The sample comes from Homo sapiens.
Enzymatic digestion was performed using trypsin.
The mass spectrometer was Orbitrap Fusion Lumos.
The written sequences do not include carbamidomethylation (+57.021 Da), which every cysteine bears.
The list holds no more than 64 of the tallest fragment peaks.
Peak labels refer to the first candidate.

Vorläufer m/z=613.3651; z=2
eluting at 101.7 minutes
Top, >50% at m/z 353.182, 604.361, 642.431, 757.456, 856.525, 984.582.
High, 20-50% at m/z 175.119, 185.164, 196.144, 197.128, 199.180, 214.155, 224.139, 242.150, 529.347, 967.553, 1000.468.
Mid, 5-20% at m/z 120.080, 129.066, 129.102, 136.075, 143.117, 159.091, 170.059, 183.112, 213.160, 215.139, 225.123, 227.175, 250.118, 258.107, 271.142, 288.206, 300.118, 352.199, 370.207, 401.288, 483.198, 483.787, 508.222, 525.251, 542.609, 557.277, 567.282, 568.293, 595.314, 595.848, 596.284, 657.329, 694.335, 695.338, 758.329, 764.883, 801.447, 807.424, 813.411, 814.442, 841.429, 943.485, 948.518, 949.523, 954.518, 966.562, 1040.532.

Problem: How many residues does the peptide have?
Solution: Residue count: 10.

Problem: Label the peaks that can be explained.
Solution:
| m/z | ion |
|---|---|
| 175.119 | y_1 |
| 288.206 | y_2 |
| 401.288 | y_3 |
| 529.347 | y_4 |
| 642.431 | y_5 |
| 757.456 | y_6 |
| 856.525 | y_7 |
| 984.582 | y_8 |
| 242.150 | b_2 |
| 370.207 | b_3 |
| 966.562 | y_8-H2O |
| 967.553 | y_8-NH3 |
| 483.787 | y_8-H2O^2 |
| 224.139 | b_2-H2O |
| 225.123 | b_2-NH3 |
| 352.199 | b_3-H2O |
| 353.182 | b_3-NH3 |
| 567.282 | b_5-NH3 |
| 807.424 | b_7-H2O |
| 214.155 | a_2 |
| 604.361 | precursor-H2O^2 |
| 199.180 | IL-CO internal |
| 227.175 | IL internal |

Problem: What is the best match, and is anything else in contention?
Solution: QLQVDLQILR
Conf.: secure, 99%